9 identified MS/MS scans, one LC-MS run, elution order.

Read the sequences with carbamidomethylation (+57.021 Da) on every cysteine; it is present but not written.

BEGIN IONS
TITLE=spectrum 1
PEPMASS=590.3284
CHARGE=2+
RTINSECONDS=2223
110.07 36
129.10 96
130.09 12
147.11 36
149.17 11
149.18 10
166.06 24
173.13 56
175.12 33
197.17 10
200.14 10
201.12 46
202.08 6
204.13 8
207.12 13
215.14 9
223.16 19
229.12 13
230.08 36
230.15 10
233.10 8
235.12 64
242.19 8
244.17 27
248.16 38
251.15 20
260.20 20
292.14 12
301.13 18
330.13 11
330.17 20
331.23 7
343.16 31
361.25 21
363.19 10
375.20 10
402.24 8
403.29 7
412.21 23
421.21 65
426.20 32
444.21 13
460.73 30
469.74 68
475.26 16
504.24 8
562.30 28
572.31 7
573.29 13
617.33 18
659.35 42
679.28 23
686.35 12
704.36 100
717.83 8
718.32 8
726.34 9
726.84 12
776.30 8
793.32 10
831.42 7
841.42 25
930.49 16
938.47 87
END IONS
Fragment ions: 175.12 is y1 +R, 375.20 is y3 +AE, 504.24 is y4 +E, 617.33 is y5 +L, 704.36 is y6 +S, 841.42 is y7 +H, 421.21 is y7++, 938.47 is y8 +P, 469.74 is y8++, 242.19 is b2 +KI, 686.35 is y6-H2O, 412.21 is y7-H2O++, 460.73 is y8-H2O++, 330.13 is int EAE, 330.17 is int SLE, 110.07 is Imm-H
Sequences that fit:
1. KIPHSLEAER [99%]
Modified residues: none
Error: +1.3 ppm
Bond coverage: 7 of 9
Taxon: Fusobacterium nucleatum
Precursor neutral mass: 1178.642 Da

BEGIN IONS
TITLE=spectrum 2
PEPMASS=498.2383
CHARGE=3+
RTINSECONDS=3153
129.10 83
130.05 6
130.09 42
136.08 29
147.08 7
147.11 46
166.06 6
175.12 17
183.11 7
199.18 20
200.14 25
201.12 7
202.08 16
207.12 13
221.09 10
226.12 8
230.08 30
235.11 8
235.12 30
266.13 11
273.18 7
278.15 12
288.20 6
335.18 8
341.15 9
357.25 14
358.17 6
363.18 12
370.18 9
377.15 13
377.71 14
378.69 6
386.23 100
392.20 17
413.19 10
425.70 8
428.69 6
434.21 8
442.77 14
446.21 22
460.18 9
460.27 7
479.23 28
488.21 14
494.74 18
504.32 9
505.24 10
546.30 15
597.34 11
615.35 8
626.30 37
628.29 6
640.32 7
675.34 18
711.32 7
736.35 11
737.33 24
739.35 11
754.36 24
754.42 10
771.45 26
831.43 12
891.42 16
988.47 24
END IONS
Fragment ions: 147.11 is y1 +K, 278.15 is y2 +M, 335.18 is y3 +G, 392.20 is y4 +G, 479.23 is y5 +S, 626.30 is y6 +F, 754.36 is y7 +Q, 891.42 is y8 +H, 446.21 is y8++, 988.47 is y9 +P, 494.74 is y9++, 358.17 is b3 +KND, 505.24 is b4 +F, 739.35 is b6 +PH, 370.18 is b6++, 434.21 is b7++ +Q, 129.10 is y1-H2O, 130.09 is y1-NH3, 736.35 is y7-H2O, 737.33 is y7-NH3, 226.12 is b2-NH3, 341.15 is b3-NH3, 488.21 is b4-NH3, 425.70 is b7-NH3++, 202.08 is int SGG, 363.18 is int PHQ, 377.15 is int NDF, 413.19 is int HQF
Sequences that fit:
1. KNDFPHQFSGGMK [99%]
Modified residues: none
Error: +0.1 ppm
Bond coverage: 10 of 12
Taxon: Fusobacterium nucleatum
Precursor neutral mass: 1491.693 Da

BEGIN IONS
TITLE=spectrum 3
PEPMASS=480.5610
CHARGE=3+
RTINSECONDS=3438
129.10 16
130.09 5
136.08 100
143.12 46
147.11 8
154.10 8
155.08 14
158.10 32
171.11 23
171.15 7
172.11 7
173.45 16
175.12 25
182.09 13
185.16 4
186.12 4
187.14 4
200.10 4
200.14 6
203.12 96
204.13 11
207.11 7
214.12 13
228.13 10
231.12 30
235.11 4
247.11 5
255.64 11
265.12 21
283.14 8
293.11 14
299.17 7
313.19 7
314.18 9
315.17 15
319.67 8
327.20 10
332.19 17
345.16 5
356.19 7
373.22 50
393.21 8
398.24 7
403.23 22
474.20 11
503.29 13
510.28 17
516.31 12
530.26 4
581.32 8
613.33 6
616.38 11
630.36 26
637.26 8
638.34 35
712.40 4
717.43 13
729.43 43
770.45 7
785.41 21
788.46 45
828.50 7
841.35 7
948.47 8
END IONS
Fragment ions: 175.12 is y1 +R, 373.22 is y3 +PT, 510.28 is y4 +H, 255.64 is y4++, 581.32 is y5 +A, 638.34 is y6 +G, 319.67 is y6++, 785.41 is y7 +F, 393.21 is y7++, 948.47 is y8 +Y, 200.10 is b2 +QA, 356.19 is y3-NH3, 530.26 is y9-H2O++, 182.09 is b2-H2O, 345.16 is b3-H2O, 474.20 is b4-H2O, 637.26 is b5-H2O, 841.35 is b7-H2O, 172.11 is a2, 136.08 is Imm-Y
Sequences that fit:
1. QAYEYFGAHPTR [99%]
Modified residues: none
Error: -1.2 ppm
Bond coverage: 8 of 11
Taxon: Fusobacterium nucleatum
Precursor neutral mass: 1438.661 Da
Looks chimeric with: AVATLNTLR (2+), giving 171.11 is b2, 503.29 is y4, 616.38 is y5, 717.43 is y6, 788.46 is y7

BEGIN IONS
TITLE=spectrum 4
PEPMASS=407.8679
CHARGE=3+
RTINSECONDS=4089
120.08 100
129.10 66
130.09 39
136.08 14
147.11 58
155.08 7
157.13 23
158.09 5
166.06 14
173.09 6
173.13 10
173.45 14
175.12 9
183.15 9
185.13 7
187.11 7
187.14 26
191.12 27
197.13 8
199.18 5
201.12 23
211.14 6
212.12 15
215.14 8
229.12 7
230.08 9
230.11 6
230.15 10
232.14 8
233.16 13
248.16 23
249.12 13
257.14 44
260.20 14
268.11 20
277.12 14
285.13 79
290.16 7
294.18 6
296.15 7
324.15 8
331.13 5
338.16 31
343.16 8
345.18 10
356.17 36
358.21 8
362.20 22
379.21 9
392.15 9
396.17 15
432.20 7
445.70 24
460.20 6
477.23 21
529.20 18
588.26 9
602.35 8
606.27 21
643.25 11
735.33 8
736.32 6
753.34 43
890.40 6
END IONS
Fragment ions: 147.11 is y1 +K, 248.16 is y2 +T, 362.20 is y3 +N, 477.23 is y4 +D, 606.27 is y5 +E, 753.34 is y6 +F, 890.40 is y7 +H, 445.70 is y7++, 185.13 is b2 +LA, 129.10 is y1-H2O, 130.09 is y1-NH3, 230.15 is y2-H2O, 345.18 is y3-NH3, 173.09 is y3-NH3++, 460.20 is y4-NH3, 230.11 is y4-H2O++, 588.26 is y5-H2O, 735.33 is y6-H2O, 736.32 is y6-NH3, 157.13 is a2, 331.13 is int DNT, 356.17 is int AFH, 392.15 is int FED, 432.20 is int FHF, 529.20 is int HFED, 120.08 is Imm-F
Sequences that fit:
1. LAFHFEDNTK [99%]
Modified residues: none
Error: -0.6 ppm
Bond coverage: 8 of 9
Taxon: Fusobacterium nucleatum
Precursor neutral mass: 1220.582 Da

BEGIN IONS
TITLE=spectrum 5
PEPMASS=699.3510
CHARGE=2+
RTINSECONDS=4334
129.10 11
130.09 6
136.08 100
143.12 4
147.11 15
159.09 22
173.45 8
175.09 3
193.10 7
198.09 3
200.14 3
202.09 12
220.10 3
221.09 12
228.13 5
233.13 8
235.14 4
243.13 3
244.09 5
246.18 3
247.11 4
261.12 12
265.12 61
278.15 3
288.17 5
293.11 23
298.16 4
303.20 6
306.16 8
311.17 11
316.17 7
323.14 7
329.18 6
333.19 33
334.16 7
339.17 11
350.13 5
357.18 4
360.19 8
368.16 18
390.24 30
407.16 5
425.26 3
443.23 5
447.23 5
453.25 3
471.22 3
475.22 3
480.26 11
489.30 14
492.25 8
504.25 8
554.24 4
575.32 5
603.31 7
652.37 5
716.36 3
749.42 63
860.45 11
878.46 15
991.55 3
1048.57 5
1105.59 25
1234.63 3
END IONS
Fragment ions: 147.11 is y1 +K, 246.18 is y2 +V, 303.20 is y3 +G, 390.24 is y4 +S, 489.30 is y5 +V, 652.37 is y6 +Y, 749.42 is y7 +P, 878.46 is y8 +E, 991.55 is y9 +I, 1048.57 is y10 +G, 1105.59 is y11 +G, 1234.63 is y12 +E, 293.11 is b2 +YE, 350.13 is b3 +G, 407.16 is b4 +G, 129.10 is y1-H2O, 130.09 is y1-NH3, 860.45 is y8-H2O, 265.12 is a2, 228.13 is int GGI, 233.13 is int PY-CO, 243.13 is int IE, 244.09 is int EGG, 261.12 is int PY, 357.18 is int EGGI, 360.19 is int PYV, 447.23 is int PYVS, 504.25 is int PYVSG, 603.31 is int PYVSGV, 136.08 is Imm-Y
Sequences that fit:
1. YEGGIEPYVSGVK [99%]
Modified residues: none
Error: +0.0 ppm
Bond coverage: 12 of 12
Taxon: Fusobacterium nucleatum
Precursor neutral mass: 1396.687 Da

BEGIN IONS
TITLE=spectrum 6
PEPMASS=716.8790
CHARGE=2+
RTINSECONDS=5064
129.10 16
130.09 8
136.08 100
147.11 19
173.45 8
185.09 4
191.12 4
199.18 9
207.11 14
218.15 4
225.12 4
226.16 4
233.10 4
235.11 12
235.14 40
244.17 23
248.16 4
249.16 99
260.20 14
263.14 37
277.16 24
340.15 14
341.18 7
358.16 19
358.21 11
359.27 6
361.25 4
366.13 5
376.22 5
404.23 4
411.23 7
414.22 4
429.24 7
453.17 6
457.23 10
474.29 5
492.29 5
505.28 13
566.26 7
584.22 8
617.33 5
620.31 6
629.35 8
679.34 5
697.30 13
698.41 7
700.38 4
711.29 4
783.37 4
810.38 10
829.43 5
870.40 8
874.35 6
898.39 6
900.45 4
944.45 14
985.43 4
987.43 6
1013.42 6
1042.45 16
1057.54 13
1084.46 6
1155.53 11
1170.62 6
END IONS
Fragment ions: 147.11 is y1 +K, 248.16 is y2 +T, 361.25 is y3 +L, 492.29 is y4 +M, 629.35 is y5 +H, 700.38 is y6 +A, 829.43 is y7 +E, 944.45 is y8 +D, 1057.54 is y9 +I, 1170.62 is y10 +I, 263.14 is b2 +VY, 376.22 is b3 +I, 129.10 is y1-H2O, 130.09 is y1-NH3, 358.21 is b3-H2O, 235.14 is a2, 340.15 is int IDE-H2O, 358.16 is int IDE, 453.17 is int DEAH, 136.08 is Imm-Y
Sequences that fit:
1. VYIIDEAHMLTK [99%]
Modified residues: none
Error: +0.2 ppm
Bond coverage: 10 of 11
Taxon: Fusobacterium nucleatum
Precursor neutral mass: 1431.743 Da

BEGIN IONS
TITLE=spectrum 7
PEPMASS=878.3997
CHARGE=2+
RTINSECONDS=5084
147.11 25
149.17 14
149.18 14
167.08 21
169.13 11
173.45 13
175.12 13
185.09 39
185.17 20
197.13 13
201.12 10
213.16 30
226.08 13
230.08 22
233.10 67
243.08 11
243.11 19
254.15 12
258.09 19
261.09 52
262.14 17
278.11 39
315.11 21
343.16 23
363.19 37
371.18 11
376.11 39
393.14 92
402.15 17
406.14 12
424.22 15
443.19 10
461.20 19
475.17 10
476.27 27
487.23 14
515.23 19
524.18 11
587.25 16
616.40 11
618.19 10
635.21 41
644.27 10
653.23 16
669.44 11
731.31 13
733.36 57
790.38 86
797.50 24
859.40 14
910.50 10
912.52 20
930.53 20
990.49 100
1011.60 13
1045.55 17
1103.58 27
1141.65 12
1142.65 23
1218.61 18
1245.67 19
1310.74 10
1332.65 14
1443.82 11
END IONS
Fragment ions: 147.11 is y1 +K, 262.14 is y2 +D, 363.19 is y3 +T, 476.27 is y4 +L, 733.36 is y6 +PC, 790.38 is y7 +G, 990.49 is y9 +IS, 1103.58 is y10 +I, 1218.61 is y11 +D, 1332.65 is y12 +N, 261.09 is b2 +EM, 653.23 is b5 +YND, 859.40 is y8-H2O, 487.23 is y9-NH3++, 243.08 is b2-H2O, 406.14 is b3-H2O, 635.21 is b5-H2O, 233.10 is a2, 201.12 is int IS, 230.08 is int ND, 258.09 is int PC, 278.11 is int YN, 315.11 is int GPC, 343.16 is int NDI, 371.18 is int PCL, 393.14 is int YND, 402.15 is int SGPC, 524.18 is int MYND, 587.25 is int PCLTD
Sequences that fit:
1. EMYNDIISGPCLTDK [99%]
Modified residues: only the fixed ones
Error: -0.4 ppm
Bond coverage: 11 of 14
Taxon: Fusobacterium nucleatum
Precursor neutral mass: 1754.785 Da

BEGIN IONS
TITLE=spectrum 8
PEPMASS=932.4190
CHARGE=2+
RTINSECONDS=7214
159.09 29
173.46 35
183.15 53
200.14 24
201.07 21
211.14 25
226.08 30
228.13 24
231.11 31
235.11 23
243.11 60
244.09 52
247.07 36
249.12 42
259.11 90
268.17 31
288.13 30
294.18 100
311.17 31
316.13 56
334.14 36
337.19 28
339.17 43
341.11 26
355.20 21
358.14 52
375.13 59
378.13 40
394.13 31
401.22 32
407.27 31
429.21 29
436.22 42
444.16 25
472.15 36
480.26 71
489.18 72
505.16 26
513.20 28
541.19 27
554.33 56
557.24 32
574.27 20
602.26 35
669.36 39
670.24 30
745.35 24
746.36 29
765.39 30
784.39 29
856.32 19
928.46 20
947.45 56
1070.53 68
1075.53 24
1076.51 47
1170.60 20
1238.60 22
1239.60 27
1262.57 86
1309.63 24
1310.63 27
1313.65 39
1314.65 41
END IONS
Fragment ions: 294.18 is y2 +FK, 407.27 is y3 +I, 554.33 is y4 +F, 669.36 is y5 +D, 784.39 is y6 +D, 947.45 is y7 +Y, 1262.57 is y9 +WE, 745.35 is y11++ +NI, 247.07 is b2 +MD, 375.13 is b3 +Q, 489.18 is b4 +N, 602.26 is b5 +I, 472.15 is b4-NH3, 574.27 is a5, 358.14 is int DQN, 378.13 is int DDF, 394.13 is int YDD, 429.21 is int IWE, 541.19 is int YDDF, 159.09 is Imm-W
Sequences that fit:
1. MDQNIWEYDDFIFK [99%]
Modified residues: none
Error: +2.6 ppm
Bond coverage: 10 of 13
Taxon: Fusobacterium nucleatum
Precursor neutral mass: 1862.823 Da

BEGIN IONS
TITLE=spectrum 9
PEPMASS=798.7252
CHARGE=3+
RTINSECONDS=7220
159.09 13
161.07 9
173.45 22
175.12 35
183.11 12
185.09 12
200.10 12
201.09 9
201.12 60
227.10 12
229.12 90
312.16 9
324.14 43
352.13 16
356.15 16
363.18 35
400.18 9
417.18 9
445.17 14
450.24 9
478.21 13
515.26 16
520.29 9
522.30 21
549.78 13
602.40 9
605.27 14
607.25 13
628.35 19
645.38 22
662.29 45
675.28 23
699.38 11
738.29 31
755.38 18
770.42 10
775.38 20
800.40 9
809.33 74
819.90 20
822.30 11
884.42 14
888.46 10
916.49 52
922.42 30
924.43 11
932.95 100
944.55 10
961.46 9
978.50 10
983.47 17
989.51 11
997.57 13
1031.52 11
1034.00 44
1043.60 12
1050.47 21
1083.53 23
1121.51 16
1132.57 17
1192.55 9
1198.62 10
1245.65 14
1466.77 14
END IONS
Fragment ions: 175.12 is y1 +R, 645.38 is y5, 1043.60 is y9, 522.30 is y9++, 755.38 is y13++, 819.90 is y14++ +E, 884.42 is y15++ +E, 932.95 is y16++ +P, 983.47 is y17++ +T, 1034.00 is y18++ +T, 1083.53 is y19++ +V, 229.12 is b2 +VE, 515.26 is y4-NH3, 628.35 is y5-NH3, 800.40 is y7-NH3, 1198.62 is y11-NH3, 924.43 is y16-NH3++, 201.12 is a2, 227.10 is int PE, 352.13 is int YMG, 356.15 is int PEE, 400.18 is int GDLN, 417.18 is int MGDI
Sequences that fit:
1. VEVTTPEEYMGDIIGDLNSRR [99%]
Modified residues: none
Error: +0.2 ppm
Bond coverage: 10 of 20
Taxon: Fusobacterium nucleatum
Precursor neutral mass: 2393.154 Da

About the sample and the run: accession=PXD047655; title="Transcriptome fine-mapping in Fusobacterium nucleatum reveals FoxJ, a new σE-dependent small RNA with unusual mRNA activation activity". Organism(s): Fusobacterium nucleatum subsp. nucleatum ATCC 23726. The sample: strain: ATCC 23726; material: cells; genome: NZ_CP028109.1. The enzyme used for digestion was trypsin. MS instrument: Orbitrap Fusion | fragmentation: HCD.